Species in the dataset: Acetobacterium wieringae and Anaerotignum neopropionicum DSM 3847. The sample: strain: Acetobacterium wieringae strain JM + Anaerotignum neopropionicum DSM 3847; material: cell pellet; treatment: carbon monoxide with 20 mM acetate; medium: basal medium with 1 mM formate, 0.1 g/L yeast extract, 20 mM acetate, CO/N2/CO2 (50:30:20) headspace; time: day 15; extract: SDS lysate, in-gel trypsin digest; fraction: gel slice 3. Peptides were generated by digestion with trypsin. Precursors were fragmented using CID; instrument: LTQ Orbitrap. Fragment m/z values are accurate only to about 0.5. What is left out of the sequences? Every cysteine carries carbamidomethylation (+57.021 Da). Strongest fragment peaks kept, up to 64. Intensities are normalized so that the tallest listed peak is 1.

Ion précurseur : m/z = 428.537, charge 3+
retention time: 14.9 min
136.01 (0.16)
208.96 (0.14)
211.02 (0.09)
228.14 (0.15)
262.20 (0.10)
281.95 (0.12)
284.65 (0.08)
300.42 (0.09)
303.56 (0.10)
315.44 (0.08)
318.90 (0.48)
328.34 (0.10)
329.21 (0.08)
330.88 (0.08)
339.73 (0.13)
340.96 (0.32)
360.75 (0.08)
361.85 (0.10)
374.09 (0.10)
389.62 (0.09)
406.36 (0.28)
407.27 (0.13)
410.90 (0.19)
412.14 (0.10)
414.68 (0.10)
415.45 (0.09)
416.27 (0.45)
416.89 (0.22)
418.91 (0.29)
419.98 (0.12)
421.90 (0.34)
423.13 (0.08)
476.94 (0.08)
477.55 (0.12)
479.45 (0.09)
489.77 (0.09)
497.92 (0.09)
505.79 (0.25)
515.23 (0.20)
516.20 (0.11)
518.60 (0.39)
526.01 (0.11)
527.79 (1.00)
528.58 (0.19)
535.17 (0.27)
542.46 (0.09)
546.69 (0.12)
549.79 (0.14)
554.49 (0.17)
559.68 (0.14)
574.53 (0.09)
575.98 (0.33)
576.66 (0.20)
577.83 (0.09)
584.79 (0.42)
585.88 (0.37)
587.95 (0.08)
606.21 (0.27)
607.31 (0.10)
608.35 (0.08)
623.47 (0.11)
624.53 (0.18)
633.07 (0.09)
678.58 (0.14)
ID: KADEAYAEVCK
Estimated confidence: 95%
Molecular formula: C54H86N14O20S
Cleavages seen: 4 of 10
Taxon: Anaerotignum neopropionicum
Measured neutral mass: 1282.589 Da
Interpreted peaks:
136.01 (0.16) [imm Y]
208.96 (0.14) [unassigned]
211.02 (0.09) [unassigned]
228.14 (0.15) [unassigned]
262.20 (0.10) [unassigned]
281.95 (0.12) [unassigned]
284.65 (0.08) [unassigned]
300.42 (0.09) [unassigned]
303.56 (0.10) [y5(2+)]
315.44 (0.08) [unassigned]
318.90 (0.48) [unassigned]
328.34 (0.10) [unassigned]
329.21 (0.08) [unassigned]
330.88 (0.08) [b6-18(2+)]
339.73 (0.13) [b6(2+)]
340.96 (0.32) [unassigned]
360.75 (0.08) [unassigned]
361.85 (0.10) [unassigned]
374.09 (0.10) [unassigned]
389.62 (0.09) [unassigned]
406.36 (0.28) [y3]
407.27 (0.13) [unassigned]
410.90 (0.19) [unassigned]
412.14 (0.10) [unassigned]
414.68 (0.10) [unassigned]
415.45 (0.09) [unassigned]
416.27 (0.45) [unassigned]
416.89 (0.22) [unassigned]
418.91 (0.29) [unassigned]
419.98 (0.12) [unassigned]
421.90 (0.34) [unassigned]
423.13 (0.08) [unassigned]
476.94 (0.08) [unassigned]
477.55 (0.12) [unassigned]
479.45 (0.09) [unassigned]
489.77 (0.09) [unassigned]
497.92 (0.09) [unassigned]
505.79 (0.25) [unassigned]
515.23 (0.20) [b5]
516.20 (0.11) [unassigned]
518.60 (0.39) [unassigned]
526.01 (0.11) [unassigned]
527.79 (1.00) [unassigned]
528.58 (0.19) [unassigned]
535.17 (0.27) [y4]
542.46 (0.09) [unassigned]
546.69 (0.12) [unassigned]
549.79 (0.14) [unassigned]
554.49 (0.17) [unassigned]
559.68 (0.14) [unassigned]
574.53 (0.09) [unassigned]
575.98 (0.33) [unassigned]
576.66 (0.20) [unassigned]
577.83 (0.09) [unassigned]
584.79 (0.42) [unassigned]
585.88 (0.37) [unassigned]
587.95 (0.08) [unassigned]
606.21 (0.27) [y5]
607.31 (0.10) [y5 13C]
608.35 (0.08) [unassigned]
623.47 (0.11) [unassigned]
624.53 (0.18) [unassigned]
633.07 (0.09) [unassigned]
678.58 (0.14) [unassigned]